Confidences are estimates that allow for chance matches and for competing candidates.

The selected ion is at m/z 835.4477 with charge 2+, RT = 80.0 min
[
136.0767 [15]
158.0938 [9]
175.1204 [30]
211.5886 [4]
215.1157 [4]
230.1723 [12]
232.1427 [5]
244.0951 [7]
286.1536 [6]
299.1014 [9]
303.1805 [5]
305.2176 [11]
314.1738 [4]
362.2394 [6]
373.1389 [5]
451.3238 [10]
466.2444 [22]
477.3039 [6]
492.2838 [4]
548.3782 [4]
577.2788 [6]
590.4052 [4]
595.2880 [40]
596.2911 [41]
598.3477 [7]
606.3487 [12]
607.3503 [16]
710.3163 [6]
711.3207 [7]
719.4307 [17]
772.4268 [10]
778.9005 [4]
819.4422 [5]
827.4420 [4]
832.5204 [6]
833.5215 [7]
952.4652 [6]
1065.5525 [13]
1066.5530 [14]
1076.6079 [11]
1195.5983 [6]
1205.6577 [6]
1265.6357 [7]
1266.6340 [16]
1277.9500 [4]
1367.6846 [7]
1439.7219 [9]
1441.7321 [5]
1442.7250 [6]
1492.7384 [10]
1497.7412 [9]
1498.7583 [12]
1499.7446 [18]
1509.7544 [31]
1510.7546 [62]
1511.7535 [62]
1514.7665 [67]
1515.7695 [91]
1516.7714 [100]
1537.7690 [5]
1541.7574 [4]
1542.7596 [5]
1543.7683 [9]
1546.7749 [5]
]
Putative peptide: [TMTpro]-TAELLQDEYAGR
P(correct): 0.99
PTMs: a TMTpro tag on the N-terminus | Backbone bonds with an ion: 10 of 11 | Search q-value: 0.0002 | From protein: Protein misato homolog 1 (Msto1, Q2YDW2) | Protein's organism: Mus musculus | Residues whose order the peaks leave open: T1-A2
Ion assignments: 136.0767 -> imm. Y | 158.0938 -> y1-NH3 | 175.1204 -> y1 | 215.1157 -> y2-NH3 | 232.1427 -> y2 | 286.1536 -> y3-NH3 | 303.1805 -> y3 | 305.2176 -> tag ion | 314.1738 -> internal AEL | 373.1389 -> internal QDE | 466.2444 -> y4 | 477.3039 -> b2 | 577.2788 -> y5-H2O | 595.2880 -> y5 | 606.3487 -> b3 | 710.3163 -> y6 | 719.4307 -> b4 | 832.5204 -> b5

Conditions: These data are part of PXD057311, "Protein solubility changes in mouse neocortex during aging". Material from Mus musculus was analysed. Neocortex tissue fractions run on short gels, in-gel trypsin digestion, TMT 18-plex labelling, pooling, basic pH reverse phase fractionation, nano C18 LC-MS/MS (90 min gradient) in data-dependent HCD mode on an Orbitrap. The sample: run type: fraction series; material: neocortex; fraction: basic pH fraction 42. Proteolysis: trypsin. The instrument was Orbitrap Exploris 480, and the fragmentation method was HCD.